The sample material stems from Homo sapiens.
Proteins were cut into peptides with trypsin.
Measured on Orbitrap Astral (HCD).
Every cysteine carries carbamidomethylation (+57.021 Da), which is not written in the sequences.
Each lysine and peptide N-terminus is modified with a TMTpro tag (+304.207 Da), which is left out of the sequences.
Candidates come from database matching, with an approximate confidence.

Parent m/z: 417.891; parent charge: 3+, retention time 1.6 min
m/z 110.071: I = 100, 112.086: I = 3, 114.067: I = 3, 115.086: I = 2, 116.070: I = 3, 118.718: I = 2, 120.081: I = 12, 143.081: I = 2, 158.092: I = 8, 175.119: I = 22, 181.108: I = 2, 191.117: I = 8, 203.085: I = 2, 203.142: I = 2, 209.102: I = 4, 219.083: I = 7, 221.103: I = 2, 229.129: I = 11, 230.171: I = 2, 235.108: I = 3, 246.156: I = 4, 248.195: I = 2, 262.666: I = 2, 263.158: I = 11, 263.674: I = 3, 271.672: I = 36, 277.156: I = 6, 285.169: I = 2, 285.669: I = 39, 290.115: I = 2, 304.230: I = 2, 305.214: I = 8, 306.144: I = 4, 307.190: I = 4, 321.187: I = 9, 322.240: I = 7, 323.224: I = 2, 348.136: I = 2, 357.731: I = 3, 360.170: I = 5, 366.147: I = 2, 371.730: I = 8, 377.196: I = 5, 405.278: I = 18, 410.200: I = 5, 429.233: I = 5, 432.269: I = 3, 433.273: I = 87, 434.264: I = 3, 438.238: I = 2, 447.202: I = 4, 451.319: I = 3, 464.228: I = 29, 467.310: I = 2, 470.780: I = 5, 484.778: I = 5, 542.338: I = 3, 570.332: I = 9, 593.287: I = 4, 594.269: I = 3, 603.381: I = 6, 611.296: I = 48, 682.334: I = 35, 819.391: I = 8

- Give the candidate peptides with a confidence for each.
    QHAFSMAR - high

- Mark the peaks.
  110.071 immonium H, 433.273 b1, 611.296 y5, 285.669 b2++, 682.334 y6, 464.228 y4, 175.119 y1, 405.278 a1, 120.081 immonium F, 229.129 y2-NH3, 570.332 b2, 321.187 b3++, 305.214 tag ion, 158.092 y1-NH3, 819.391 y7, 277.156 b2-NH3++, 410.200 y7++, 377.196 y3, 429.233 b5-H2O++, 360.170 y3-NH3, 209.102 int(HA), 246.156 y2, 306.144 int(AFS), 447.202 y4-NH3, 593.287 y5-H2O, 594.269 y5-NH3, 542.338 a2, 235.108 int(FS), 112.086 immonium R-NH3, 348.136 int(FSM-H2O), 181.108 int(HA-CO), 203.085 int(MA), 290.115 int(SMA), 366.147 int(FSM), 438.238 b5++

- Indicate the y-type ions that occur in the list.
  y1, y2, y3, y4, y5, y6 and y7.

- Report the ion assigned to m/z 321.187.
  Ion: b3++. m/z: 321.187. Corresponds to the first 3 residues (QHA), charge 2+.

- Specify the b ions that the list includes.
  b1, b2, b3 and b5.